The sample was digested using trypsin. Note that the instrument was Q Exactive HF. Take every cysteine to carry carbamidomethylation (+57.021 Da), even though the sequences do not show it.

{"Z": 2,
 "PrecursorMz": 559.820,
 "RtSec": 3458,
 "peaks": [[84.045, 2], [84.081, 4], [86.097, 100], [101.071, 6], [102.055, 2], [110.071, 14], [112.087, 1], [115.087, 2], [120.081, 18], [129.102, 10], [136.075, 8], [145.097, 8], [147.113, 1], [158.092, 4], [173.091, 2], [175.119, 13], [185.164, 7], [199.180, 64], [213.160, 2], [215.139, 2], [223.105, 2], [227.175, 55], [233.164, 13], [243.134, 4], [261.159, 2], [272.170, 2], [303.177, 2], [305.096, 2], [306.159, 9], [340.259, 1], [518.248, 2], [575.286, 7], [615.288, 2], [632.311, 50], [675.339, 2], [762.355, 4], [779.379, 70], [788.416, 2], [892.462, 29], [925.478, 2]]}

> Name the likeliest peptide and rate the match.
ILIFGGSQGAR (firm)

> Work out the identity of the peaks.
y1 at 175.119 | y3 at 303.177 | y6 at 575.286 | y7 at 632.311 | y8 at 779.379 | y9 at 892.462 | b2 at 227.175 | b3 at 340.259 | y1-NH3 at 158.092 | y7-NH3 at 615.288 | y8-NH3 at 762.355 | a2 at 199.180 | internal-IF-CO at 233.164 | internal-IF at 261.159 | immonium Q-NH3 at 84.045 | immonium L/I at 86.097 | immonium Q at 101.071 | immonium R-NH3 at 112.087 | immonium F at 120.081

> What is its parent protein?
UDP-N-acetylglucosamine--N-acetylmuramyl-(pentapeptide) pyrophosphoryl-undecaprenol N-acetylglucosamine transferase (murG, A0A1I7MU14, Hyphomicrobium facile), residues 190 to 200; number of other genes with the same peptide: 1.